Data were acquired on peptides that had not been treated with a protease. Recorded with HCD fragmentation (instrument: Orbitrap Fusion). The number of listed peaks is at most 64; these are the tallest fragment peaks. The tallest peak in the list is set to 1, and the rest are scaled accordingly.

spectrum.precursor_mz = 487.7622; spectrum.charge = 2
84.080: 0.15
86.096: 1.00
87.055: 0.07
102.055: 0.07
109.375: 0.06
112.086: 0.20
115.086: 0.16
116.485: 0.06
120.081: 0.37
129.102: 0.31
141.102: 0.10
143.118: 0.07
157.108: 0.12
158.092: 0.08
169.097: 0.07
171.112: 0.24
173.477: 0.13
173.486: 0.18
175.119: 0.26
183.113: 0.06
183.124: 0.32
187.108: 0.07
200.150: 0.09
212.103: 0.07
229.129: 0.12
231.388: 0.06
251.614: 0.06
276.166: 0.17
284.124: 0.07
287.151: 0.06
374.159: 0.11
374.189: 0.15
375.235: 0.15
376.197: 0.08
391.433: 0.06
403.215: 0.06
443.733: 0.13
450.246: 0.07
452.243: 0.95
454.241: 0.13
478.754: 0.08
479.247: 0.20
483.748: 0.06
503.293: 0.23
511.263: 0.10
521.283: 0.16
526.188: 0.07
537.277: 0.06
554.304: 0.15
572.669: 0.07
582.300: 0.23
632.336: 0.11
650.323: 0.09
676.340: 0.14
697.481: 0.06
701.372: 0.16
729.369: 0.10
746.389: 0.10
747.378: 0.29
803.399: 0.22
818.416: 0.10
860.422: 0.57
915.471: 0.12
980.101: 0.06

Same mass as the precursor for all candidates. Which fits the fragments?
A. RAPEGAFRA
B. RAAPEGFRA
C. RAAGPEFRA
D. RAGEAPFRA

Answer: A (RAPEGAFRA). Matched b and y ion counts: 9 for A, 7 for B, 6 for C and 5 for D.

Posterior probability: 0.99
Fragment matches: immonium E = 102.06; immonium R-17 = 112.09; immonium F = 120.08; a2 = 200.15; y2-17 = 229.13; int PEG = 284.12; y7^2+ = 374.19; y3-17 = 376.20; b4 = 454.24; precursor-18^2+ = 478.75; precursor-17^2+ = 479.25; b5 = 511.26; y5 = 521.28; a6 = 554.30; b6 = 582.30; y6 = 650.32; a7 = 701.37; b7 = 729.37; y7 = 747.38; y8 = 818.42